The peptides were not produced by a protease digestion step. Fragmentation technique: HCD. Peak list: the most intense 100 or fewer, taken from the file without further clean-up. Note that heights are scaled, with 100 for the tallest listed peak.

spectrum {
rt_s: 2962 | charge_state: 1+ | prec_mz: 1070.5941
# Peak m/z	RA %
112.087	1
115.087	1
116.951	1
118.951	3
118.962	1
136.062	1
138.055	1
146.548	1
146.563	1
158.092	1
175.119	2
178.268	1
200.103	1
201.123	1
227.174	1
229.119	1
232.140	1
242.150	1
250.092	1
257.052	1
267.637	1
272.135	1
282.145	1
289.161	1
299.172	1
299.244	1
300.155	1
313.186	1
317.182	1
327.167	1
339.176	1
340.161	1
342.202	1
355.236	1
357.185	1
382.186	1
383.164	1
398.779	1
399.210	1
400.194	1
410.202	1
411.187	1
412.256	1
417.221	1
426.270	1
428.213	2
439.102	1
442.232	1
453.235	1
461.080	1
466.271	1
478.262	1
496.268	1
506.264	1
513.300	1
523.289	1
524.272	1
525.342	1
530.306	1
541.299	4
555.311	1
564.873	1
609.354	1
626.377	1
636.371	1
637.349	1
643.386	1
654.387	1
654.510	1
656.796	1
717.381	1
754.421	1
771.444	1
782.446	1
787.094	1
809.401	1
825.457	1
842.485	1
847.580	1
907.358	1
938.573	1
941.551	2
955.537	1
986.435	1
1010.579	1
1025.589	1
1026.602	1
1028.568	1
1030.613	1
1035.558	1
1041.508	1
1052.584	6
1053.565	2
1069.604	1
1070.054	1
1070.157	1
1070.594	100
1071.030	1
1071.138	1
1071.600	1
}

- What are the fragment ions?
  y(1) +R 175.119, y(2) +G 232.140, y(3) +G 289.161, y(4) +Q 417.221, y(5) +I 530.306, y(6) +L 643.386, y(7) +Q 771.444, y(8) +A 842.485, y(9) +V 941.551, b(2) +EV 229.119, b(3) +A 300.155, b(4) +Q 428.213, b(5) +L 541.299, b(6) +I 654.387, b(7) +Q 782.446, y(4)-18 399.210, y(7)-17 754.421, y(8)-17 825.457, b(5)-18 523.289, b(5)-17 524.272, b(6)-18 636.371, b(6)-17 637.349, a(2) 201.123, a(5) 513.300, precursor-18 1052.584, precursor-17 1053.565, precursor 1070.594, internal AQ 200.103, internal LI 227.174, internal QL 242.150, internal VAQ 299.172, internal AQL 313.186, internal QLI 355.236, internal VAQL 412.256, internal AQLI 426.270, imm. R-17 112.087, precursor iso1 1071.600

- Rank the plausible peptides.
  EVAQLIQGGR
Confidence in the match: 0.99